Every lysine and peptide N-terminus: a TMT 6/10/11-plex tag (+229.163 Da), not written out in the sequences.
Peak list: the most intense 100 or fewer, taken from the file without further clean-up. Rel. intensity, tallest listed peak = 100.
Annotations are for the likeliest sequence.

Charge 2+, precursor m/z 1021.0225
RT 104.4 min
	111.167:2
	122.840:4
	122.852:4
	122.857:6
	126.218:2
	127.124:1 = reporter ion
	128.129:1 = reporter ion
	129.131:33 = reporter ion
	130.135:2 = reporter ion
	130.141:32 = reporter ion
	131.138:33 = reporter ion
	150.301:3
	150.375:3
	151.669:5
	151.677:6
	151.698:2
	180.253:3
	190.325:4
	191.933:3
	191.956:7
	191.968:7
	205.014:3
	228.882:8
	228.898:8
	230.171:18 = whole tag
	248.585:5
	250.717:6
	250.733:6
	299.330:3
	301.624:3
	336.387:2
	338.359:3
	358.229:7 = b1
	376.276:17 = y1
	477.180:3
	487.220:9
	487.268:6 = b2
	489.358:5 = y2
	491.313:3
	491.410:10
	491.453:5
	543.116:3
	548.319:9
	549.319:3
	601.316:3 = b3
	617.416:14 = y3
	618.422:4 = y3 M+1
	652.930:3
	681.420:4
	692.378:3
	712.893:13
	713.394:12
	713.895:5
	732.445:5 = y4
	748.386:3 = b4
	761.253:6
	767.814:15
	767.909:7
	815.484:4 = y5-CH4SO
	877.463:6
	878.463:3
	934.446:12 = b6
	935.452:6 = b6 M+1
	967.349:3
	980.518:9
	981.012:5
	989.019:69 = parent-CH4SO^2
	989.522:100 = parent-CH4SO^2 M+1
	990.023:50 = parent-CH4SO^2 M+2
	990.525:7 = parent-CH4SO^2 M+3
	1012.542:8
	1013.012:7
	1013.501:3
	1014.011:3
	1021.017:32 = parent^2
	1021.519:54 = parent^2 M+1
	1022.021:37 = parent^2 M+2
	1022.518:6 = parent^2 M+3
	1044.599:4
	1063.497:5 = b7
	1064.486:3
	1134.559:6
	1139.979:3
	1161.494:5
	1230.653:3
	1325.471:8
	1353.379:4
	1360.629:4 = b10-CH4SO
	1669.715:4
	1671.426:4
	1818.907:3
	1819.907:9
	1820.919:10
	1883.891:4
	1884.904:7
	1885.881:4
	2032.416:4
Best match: QENFADEVM[Oxidation]DQIK
Estimated probability: 90%
Calculated monoisotopic mass: 2040.0240 Da
Precursor mass error: +3.2 ppm
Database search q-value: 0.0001
Protein match: Elongation factor Ts (tsf, A0A2A5L7B6)
Protein's organism: Lacticaseibacillus rhamnosus
Measured neutral mass: 2040.030 Da
Order taken from the database: A5-D6, V8-M9

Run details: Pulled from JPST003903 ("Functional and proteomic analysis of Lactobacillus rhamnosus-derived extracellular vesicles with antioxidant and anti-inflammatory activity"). The material is from Lacticaseibacillus rhamnosus. Recorded for this sample: strain: BS-Pro-8 (KCTC 15876BP); material: bacterial vesicles (extracellular vesicles and cell-derived vesicles, pooled); method: TMT 6-plex, nano-LC C18, Orbitrap Exploris 480; tmt channels: extracellular vesicles and cell-derived vesicles. Proteins were proteolysed with trypsin. Fragmentation method: HCD.